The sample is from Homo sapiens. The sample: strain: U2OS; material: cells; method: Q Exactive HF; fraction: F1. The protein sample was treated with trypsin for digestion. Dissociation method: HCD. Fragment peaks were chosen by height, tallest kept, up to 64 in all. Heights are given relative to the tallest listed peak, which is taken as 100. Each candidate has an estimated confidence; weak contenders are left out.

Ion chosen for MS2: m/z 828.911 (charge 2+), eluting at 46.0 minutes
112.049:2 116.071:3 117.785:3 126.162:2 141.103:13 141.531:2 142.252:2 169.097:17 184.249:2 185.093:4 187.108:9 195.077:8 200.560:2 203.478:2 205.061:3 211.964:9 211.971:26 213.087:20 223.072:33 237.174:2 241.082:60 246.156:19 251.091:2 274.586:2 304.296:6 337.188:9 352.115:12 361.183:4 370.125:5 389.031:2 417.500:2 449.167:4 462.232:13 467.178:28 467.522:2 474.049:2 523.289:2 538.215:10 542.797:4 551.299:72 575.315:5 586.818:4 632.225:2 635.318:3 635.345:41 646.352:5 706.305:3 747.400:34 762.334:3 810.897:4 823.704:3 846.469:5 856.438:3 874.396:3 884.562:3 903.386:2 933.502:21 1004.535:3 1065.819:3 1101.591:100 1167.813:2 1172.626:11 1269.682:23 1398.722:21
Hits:
1. (ac)-ESEPAPASVTALTDAR (99%)
Modified residues: acetylation on the N-terminus
Theoretical neutral mass: 1655.8002 Da
Species: Homo sapiens
Precursor neutral mass: 1655.807 Da
Order taken from the database: E1-S2, A15-R16
Interpreted peaks: y11 at 1101.591, y11^2 at 551.299, b2-H2O at 241.082, y13^2 at 635.345, y7 at 747.400, b4-H2O at 467.178, y13 at 1269.682, y9 at 933.502, y14 at 1398.722, y2 at 246.156, internal PA at 169.097, internal PA-CO at 141.103, y4 at 462.232, y12 at 1172.626, b5-H2O at 538.215, internal PAPA at 337.188, internal SV at 187.108, y5 at 575.315, y6 at 646.352, y8 at 846.469, b3-H2O at 370.125, y12^2 at 586.818, y3 at 361.183, y10 at 1004.535, b7-H2O at 706.305, internal PAPASV at 523.289